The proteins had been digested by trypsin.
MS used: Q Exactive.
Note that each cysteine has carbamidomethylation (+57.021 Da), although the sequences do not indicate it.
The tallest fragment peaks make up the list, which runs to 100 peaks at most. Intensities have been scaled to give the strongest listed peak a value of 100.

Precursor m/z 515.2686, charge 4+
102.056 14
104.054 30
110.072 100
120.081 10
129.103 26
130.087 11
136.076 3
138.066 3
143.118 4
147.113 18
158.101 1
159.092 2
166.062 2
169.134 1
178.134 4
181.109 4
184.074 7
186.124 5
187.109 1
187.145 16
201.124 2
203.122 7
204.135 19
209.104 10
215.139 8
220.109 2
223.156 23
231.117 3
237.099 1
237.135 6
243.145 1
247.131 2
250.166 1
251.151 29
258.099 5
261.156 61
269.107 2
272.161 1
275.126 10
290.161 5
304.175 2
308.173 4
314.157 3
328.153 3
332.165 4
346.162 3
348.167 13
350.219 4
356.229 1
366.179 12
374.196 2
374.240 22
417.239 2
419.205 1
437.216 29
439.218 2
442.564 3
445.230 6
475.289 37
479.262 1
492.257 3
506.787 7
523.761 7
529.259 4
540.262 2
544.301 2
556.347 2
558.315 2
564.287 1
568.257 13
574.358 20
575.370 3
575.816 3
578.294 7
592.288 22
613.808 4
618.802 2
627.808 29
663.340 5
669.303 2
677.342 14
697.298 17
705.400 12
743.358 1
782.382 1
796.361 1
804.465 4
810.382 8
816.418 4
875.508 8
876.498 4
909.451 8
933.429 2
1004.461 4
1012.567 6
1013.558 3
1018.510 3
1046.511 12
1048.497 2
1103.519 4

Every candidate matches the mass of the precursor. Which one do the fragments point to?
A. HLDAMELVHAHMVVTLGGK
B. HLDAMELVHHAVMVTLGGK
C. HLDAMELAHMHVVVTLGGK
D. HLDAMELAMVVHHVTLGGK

The answer is HLDAMELVHHAVMVTLGGK, option B. Looking at matched b and y ions, we get 19 for A, 23 for B, 12 for C and 12 for D.

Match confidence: 99%
Assignments: immonium E at 102.056; immonium M at 104.054; immonium H at 110.072; y1-H2O at 129.103; y1-NH3 at 130.087; y1 at 147.113; HA-CO internal at 181.109; y2-H2O at 186.124; y2-NH3 at 187.109; TL-CO internal at 187.145; VT internal at 201.124; VM-CO internal at 203.122; y2 at 204.135; HA internal at 209.104; TL internal at 215.139; a2 at 223.156; VM internal at 231.117; VH internal at 237.135; y3-H2O at 243.145; HH-CO internal at 247.131; b2 at 251.151; y3 at 261.156; TLG internal at 272.161; HH internal at 275.126; HAV internal at 308.173; MVT-H2O internal at 314.157; MVT internal at 332.165; HHA internal at 346.162; b3-H2O at 348.167; LVH internal at 350.219; y4-H2O at 356.229; b3 at 366.179; VHH internal at 374.196; y4 at 374.240; b4-H2O at 419.205; b4 at 437.216; VHHA internal at 445.230; y5 at 475.289; ELVH internal at 479.262; y10++ at 506.787; b9++ at 523.761; a5 at 540.262; y6-H2O at 556.347; b5 at 568.257; y6 at 574.358; b10++ at 592.288; b11-H2O++ at 618.802; b11++ at 627.808; a6 at 669.303; b12++ at 677.342; b6 at 697.298; y7 at 705.400; y8 at 804.465; b7 at 810.382; y9 at 875.508; b8 at 909.451; y10 at 1012.567; a9 at 1018.510; b9 at 1046.511